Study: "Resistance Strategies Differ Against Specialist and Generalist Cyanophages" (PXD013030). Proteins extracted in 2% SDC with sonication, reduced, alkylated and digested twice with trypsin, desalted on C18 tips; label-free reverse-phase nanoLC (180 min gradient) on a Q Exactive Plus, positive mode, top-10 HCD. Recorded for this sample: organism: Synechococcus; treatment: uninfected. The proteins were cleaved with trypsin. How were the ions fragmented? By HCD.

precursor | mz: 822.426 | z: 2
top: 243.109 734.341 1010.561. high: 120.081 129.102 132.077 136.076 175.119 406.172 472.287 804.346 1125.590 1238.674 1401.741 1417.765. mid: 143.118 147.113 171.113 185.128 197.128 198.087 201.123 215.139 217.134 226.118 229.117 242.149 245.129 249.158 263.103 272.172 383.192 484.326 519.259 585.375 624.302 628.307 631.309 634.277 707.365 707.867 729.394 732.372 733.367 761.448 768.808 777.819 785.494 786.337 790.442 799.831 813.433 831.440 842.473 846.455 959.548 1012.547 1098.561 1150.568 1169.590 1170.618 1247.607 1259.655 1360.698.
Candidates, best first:
  (+57.02)-GQYIDPALSELQPR (leaning)
Measured neutral mass: 1642.837 Da
What each peak is: 1010.56 [y9]; 243.11 [b2]; 406.17 [b3]; 1125.59 [y10]; 175.12 [y1]; 1238.67 [y11]; 1401.74 [y12]; 136.08 [Y immonium]; 272.17 [y2]; 729.39 [y6]; 842.47 [y7]; 519.26 [b4]; 634.28 [b5]